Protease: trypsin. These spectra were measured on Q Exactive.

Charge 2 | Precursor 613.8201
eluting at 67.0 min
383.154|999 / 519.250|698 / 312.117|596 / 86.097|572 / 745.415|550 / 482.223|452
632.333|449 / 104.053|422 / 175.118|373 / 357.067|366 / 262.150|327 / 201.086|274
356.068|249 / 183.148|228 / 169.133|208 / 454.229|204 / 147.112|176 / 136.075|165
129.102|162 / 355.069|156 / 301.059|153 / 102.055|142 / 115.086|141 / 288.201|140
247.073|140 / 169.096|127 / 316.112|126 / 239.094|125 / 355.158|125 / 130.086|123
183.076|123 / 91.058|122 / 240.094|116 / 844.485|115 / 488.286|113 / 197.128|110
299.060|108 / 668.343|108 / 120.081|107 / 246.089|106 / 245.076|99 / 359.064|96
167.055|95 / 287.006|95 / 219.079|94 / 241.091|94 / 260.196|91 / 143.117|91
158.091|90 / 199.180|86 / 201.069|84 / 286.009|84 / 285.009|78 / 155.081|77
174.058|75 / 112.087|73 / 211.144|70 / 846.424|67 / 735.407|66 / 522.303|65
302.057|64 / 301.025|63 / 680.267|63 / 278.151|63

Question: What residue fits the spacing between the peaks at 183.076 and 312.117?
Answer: For a gap of 129.041, the match is glutamate (E), with residue mass 129.043.

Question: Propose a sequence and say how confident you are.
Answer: {"(pyro)-QAEAVLIGAESR": "99%"}

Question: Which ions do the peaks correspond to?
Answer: 175.118 is y1, 262.150 is y2, 519.250 is y5, 632.333 is y6, 745.415 is y7, 844.485 is y8, 183.076 is b2, 312.117 is b3, 383.154 is b4, 482.223 is b5, 158.091 is y1-NH3, 155.081 is a2, 355.158 is a4, 454.229 is a5, 201.086 is internal AE, 86.097 is immonium L/I, 102.055 is immonium E, 112.087 is immonium R-NH3